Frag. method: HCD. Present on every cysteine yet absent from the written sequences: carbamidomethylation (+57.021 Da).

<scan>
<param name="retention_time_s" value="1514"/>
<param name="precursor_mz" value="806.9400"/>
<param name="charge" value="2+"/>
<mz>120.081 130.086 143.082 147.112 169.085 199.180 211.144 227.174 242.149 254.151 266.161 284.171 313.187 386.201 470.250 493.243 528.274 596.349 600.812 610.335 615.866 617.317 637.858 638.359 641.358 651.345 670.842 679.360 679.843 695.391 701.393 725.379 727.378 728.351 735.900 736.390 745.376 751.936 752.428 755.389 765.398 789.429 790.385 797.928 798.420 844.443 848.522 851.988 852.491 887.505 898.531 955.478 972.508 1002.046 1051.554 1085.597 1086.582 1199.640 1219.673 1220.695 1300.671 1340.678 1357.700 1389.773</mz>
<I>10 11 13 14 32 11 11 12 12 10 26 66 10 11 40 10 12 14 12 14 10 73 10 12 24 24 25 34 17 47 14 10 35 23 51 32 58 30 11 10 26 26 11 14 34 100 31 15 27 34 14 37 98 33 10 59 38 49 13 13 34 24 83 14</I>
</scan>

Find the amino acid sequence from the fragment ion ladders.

With m/z 806.9400 and charge 2+, the precursor has a neutral mass of 1611.865 Da.

Reading from the C-terminal end, the y series starts at water plus a proton (19.018):
y1 147.112: +128.094 = K
y2 284.171: +137.059 = H
y3 470.250: +186.079 = W
y4 617.317: +147.067 = F
y5 745.376: +128.059 = Q
y6 844.443: +99.067 = V
y7 972.508: +128.065 = Q
y8 1085.597: +113.089 = L/I
y9 1199.640: +114.043 = N
y10 1300.671: +101.031 = T
y11 1357.700: +57.029 = G
The last y ion falls 255.17 short of MH+, which corresponds to a mass that would fit R + V

b series, N-terminal residue first, counted from a proton (1.007):
b2 143.082: +142.075 = possibly A + A
b4 313.187: +170.105 = a mass that would fit A + V, or G + L/I
b6 528.274: +215.087 = a mass that would fit N + T, or Q + S
b7 641.358: +113.084 = L/I

b 143.082 plus y 1357.700 differs from the neutral mass plus two protons by 113.10 = L/I

The steps fix {142.075}LGTNLQVQFWHK, where a mass stands for residues that they leave open. L = Leu or Ile.

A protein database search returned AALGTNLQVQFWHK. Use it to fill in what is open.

- AA: calculated 142.074, observed 142.075
The whole peptide comes to 1611.852 Da, against 1611.865 measured.

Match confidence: 0.90
Labelled peaks: 120.081 (F immonium), 130.086 (y1-NH3), 143.082 (b2), 147.112 (y1), 242.149 (internal-LQ), 266.161 (y2-H2O), 284.171 (y2), 313.187 (b4), 386.201 (internal-LGTN), 470.250 (y3), 528.274 (b6), 617.317 (y4), 641.358 (b7), 670.842 (y11-NH3++), 679.360 (y11++), 725.379 (b13-NH3++), 727.378 (y12-NH3++), 728.351 (y5-NH3), 735.900 (y12++), 745.376 (y5), 797.928 (precursor-H2O++), 798.420 (precursor-NH3++), 844.443 (y6), 955.478 (y7-NH3), 972.508 (y7), 1085.597 (y8), 1199.640 (y9), 1300.671 (y10), 1340.678 (y11-NH3), 1357.700 (y11)